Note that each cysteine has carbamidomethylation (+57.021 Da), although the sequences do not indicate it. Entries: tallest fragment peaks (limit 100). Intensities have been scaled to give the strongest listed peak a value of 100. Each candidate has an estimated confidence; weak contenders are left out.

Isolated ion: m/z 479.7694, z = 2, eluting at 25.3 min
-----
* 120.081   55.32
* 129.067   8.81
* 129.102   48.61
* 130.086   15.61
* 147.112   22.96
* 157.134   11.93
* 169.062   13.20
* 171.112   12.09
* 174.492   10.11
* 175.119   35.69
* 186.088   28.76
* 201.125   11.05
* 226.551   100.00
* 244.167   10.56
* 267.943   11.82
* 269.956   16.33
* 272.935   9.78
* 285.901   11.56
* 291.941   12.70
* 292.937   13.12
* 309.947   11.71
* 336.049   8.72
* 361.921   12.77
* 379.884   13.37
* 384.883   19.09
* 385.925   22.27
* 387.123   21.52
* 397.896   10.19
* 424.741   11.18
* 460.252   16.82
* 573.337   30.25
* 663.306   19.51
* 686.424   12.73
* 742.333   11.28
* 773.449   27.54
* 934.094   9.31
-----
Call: GQSILTSPR - very strong, 99%
Formula: C40H71N13O14
Calculated mass: 957.5243 Da
Mass error: -0.1 ppm
Neutral mass: 957.524 Da
Order not fixed by the main ion series: G1-Q2, T6-P8
Assigned peaks: 175.119 y1, 460.252 y4, 573.337 y5, 686.424 y6, 773.449 y7, 186.088 b2, 169.062 b2-NH3

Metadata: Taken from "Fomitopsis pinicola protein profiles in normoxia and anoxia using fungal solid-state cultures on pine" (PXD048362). In terms of species, the sample is from Fomitopsis pinicola. Digested with trypsin. Which instrument? Orbitrap Exploris 480.